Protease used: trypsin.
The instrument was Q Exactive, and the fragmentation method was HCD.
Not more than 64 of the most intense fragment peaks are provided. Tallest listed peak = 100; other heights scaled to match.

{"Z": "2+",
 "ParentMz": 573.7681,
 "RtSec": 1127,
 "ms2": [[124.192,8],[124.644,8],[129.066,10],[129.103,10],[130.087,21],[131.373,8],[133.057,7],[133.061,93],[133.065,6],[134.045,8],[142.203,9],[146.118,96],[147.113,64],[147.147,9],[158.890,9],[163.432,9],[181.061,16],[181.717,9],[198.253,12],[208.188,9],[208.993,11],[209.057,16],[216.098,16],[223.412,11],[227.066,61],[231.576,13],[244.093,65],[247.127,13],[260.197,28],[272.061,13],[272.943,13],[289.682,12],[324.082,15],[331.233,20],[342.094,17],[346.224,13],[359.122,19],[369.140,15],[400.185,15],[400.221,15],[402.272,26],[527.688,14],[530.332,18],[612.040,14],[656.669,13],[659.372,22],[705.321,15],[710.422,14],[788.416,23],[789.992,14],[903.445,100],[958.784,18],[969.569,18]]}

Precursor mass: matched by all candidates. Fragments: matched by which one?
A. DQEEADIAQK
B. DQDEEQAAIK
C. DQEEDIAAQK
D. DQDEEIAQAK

B
Tally of matched b and y ions: 3 for A, 10 for B, 4 for C and 7 for D.

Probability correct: 99%
Peak assignments: [(129.103, "y_1-H2O"), (130.087, "y_1-NH3"), (147.113, "y_1"), (216.098, "a_2"), (227.066, "b_2-NH3"), (244.093, "b_2"), (260.197, "y_2"), (331.233, "y_3"), (342.094, "b_3-NH3"), (359.122, "b_3"), (400.185, "internal-EQAA"), (402.272, "y_4"), (530.332, "y_5"), (659.372, "y_6"), (788.416, "y_7"), (903.445, "y_8")]